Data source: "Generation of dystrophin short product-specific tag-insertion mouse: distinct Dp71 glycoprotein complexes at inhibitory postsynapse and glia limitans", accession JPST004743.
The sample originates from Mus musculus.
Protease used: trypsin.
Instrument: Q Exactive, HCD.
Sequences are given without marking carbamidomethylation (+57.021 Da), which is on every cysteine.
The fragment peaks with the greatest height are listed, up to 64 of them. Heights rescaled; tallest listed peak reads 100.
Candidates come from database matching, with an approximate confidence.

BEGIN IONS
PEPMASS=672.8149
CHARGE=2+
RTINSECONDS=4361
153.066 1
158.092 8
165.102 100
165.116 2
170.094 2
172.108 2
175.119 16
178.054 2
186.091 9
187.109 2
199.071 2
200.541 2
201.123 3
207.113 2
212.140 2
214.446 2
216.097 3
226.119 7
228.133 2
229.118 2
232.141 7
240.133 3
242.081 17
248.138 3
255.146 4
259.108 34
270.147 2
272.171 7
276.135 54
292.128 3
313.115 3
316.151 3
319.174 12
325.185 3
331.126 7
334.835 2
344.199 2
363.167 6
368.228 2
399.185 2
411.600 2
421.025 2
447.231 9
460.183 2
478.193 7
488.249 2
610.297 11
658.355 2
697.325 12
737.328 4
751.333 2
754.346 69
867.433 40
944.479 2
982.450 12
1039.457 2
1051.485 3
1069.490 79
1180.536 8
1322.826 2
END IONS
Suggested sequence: FQSDIGSYQSGR (prob. 99%)
Modifications: none
Molecular formula: C57H85N17O21
Calculated mass: 1343.6106 Da
Precursor error: +3.5 ppm
Intensity explained: 65%
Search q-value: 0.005
Observed mass: 1343.615 Da
Cleavage: one end was not made by the enzyme
Order taken from the database: F1-Q2
Peak assignments: 1069.490 is y10 | 754.346 is y7 | 276.135 is b2 | 867.433 is y8 | 259.108 is b2-NH3 | 175.119 is y1 | 697.325 is y6 | 319.174 is y3 | 610.297 is y5 | 447.231 is y4 | 158.092 is y1-NH3 | 331.126 is internal-QSD | 232.141 is y2 | 478.193 is b4 | 363.167 is b3 | 737.328 is y7-NH3 | 1051.485 is y10-H2O | 201.123 is internal-DI-CO | 316.151 is internal-SDI | 313.115 is internal-QSD-H2O | 216.097 is internal-QS | 292.128 is internal-YQ | 248.138 is a2 | 460.183 is b4-H2O | 229.118 is internal-DI